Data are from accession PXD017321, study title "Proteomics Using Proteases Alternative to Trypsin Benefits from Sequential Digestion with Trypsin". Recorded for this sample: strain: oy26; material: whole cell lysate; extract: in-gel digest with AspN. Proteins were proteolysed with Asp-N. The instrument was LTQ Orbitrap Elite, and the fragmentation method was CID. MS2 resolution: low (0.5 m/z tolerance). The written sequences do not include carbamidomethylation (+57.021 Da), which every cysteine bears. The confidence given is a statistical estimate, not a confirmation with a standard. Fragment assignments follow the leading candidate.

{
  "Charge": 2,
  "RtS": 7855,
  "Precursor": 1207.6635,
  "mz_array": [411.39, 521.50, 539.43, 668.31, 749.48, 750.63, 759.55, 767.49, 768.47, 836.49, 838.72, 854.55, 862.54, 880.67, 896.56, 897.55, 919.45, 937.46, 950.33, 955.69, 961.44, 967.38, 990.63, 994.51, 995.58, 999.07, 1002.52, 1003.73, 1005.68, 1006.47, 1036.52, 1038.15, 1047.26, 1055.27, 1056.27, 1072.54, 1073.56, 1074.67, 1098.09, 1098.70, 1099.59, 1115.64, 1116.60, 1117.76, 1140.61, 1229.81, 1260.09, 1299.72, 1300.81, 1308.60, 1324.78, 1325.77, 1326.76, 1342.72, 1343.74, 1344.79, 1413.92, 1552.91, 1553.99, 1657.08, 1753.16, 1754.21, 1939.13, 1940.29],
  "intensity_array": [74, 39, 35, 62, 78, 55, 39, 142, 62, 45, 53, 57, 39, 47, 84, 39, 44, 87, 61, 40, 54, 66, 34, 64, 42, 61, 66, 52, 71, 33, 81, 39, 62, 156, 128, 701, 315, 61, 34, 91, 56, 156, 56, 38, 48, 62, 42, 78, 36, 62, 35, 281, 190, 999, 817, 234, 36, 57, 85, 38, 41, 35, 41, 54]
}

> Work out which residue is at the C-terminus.
Residue: valine (V).

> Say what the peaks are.
y9 862.54
y11 +PI 1072.54
y13 +NI 1299.72
b7 759.55
b9 +NE 1002.52
b10 +I 1115.64
b12 +NI 1342.72
b14 +PI 1552.91
b18 1939.13
b20^2 +AV 1055.27
b12-H2O 1324.78
b12-NH3 1325.77
b21^2 or b10-NH3 1098.70
y11 iso1 1073.56
b10 iso1 1116.60
y13 iso1 1300.81
b12-NH3 iso1 1326.76
b12 iso1 1343.74
b18 iso1 1940.29

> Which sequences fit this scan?
DLFAKALNEINIPIAESVAVSTV, 0.99

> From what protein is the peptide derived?
Carbamoyl phosphate synthase arginine-specific large chain, mitochondrial (arg4, O94313), residues 209 to 231.

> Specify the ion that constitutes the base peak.
m/z 1342.72 corresponds to b12, i.e. the first 12 residues (DLFAKALNEINI), charge 1+.

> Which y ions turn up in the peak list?
y9, y11 and y13.